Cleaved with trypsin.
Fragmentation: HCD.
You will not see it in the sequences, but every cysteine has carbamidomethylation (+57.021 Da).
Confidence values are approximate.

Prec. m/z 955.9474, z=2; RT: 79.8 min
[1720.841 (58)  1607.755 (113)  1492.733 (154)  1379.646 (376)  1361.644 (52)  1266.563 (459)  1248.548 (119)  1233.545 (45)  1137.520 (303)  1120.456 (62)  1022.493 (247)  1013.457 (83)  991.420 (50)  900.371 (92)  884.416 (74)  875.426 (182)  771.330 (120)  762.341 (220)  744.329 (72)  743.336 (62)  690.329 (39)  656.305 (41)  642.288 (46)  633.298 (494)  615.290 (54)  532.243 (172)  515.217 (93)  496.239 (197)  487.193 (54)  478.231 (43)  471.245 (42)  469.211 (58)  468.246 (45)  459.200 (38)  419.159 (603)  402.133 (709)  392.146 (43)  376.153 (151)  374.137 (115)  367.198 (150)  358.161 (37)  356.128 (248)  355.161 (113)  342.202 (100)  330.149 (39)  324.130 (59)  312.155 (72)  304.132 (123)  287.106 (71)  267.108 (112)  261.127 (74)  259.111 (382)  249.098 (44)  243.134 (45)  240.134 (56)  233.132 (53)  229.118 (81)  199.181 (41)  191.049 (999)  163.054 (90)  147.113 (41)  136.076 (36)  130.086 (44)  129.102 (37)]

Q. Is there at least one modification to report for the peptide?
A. Yes, specifically carbamylation on the N-terminus and oxidation on M1.

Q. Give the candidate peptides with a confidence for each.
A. (+43.01)-M(+15.99)LDLLEDFLEHEGYK, very strong

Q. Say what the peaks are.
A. 129.102 y1-H2O, 130.086 y1-NH3, 136.076 imm. Y, 147.113 y1, 163.054 a1, 191.049 b1, 229.118 int(LD), 240.134 b2-CH4SO, 243.134 int(LE), 249.098 int(EH-H2O), 267.108 int(EH), 304.132 b2, 324.130 int(HEG), 342.202 int(LDL), 355.161 b3-CH4SO, 358.161 int(LED), 367.198 y3, 374.137 int(EDF-H2O), 392.146 int(EDF), 419.159 b3, 468.246 b4-CH4SO, 471.245 int(DLLE), 478.231 y4-H2O, 487.193 int(HEGY), 496.239 y4, 532.243 b4, 615.290 y5-H2O, 633.298 y5, 690.329 y11²⁺, 744.329 y6-H2O, 762.341 y6, 875.426 y7, 1022.493 y8, 1137.520 y9, 1248.548 y10-H2O, 1266.563 y10, 1361.644 y11-H2O, 1379.646 y11, 1492.733 y12, 1607.755 y13, 1720.841 y14

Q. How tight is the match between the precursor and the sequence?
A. m/z (calc) = 955.9457; error = +1.8 ppm.

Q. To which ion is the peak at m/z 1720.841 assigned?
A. The ion at m/z 1720.841 is y14, corresponding to the last 14 residues (LDLLEDFLEHEGYK), charge 1+.

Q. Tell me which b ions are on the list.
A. b1, b2, b3 and b4.

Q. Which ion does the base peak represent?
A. The identity of the m/z 191.049 peak is b1: the first residue (M), charge 1+.